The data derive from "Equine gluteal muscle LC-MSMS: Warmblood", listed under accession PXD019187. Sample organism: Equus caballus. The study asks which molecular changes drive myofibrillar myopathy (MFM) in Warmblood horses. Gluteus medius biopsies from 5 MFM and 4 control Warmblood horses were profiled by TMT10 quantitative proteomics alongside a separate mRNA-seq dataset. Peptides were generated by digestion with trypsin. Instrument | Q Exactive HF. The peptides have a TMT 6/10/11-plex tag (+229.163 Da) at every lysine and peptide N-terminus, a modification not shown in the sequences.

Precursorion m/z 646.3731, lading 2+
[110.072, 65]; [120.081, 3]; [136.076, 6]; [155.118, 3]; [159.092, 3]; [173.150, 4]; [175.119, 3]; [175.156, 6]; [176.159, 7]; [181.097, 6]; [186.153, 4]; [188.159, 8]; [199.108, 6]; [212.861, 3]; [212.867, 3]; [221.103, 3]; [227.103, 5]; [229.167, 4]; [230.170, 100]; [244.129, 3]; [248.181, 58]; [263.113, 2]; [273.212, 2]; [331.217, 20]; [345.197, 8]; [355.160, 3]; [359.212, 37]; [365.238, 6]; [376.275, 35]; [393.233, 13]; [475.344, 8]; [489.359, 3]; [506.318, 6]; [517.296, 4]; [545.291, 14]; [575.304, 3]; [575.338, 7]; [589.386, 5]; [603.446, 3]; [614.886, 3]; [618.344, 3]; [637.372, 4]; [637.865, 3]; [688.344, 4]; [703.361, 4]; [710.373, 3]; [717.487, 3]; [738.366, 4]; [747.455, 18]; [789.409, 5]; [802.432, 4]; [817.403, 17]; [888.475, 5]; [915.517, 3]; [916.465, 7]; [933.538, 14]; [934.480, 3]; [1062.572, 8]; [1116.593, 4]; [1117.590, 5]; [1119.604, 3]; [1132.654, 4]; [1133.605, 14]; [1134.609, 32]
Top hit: EWTGNVK, probability 0.99
Elemental formula: C53[13C]8H96N12[15N]2O16
Calculated monoisotopic mass: 1290.7338 Da
Explained intensity: 47%
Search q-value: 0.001
Order taken from the database: T3-G4
What each peak is: 159.09: imm W, 230.17: intact tag, 331.22: a1, 359.21: b1, 376.28: y1, 475.34: y2, 517.30: a2, 545.29: b2, 589.39: y3, 618.34: a3, 637.37: p-H2O++, 637.87: p-NH3++, 703.36: b4, 747.46: y5, 789.41: a5, 817.40: b5, 888.48: a6, 915.52: y6-H2O, 916.47: b6, 933.54: y6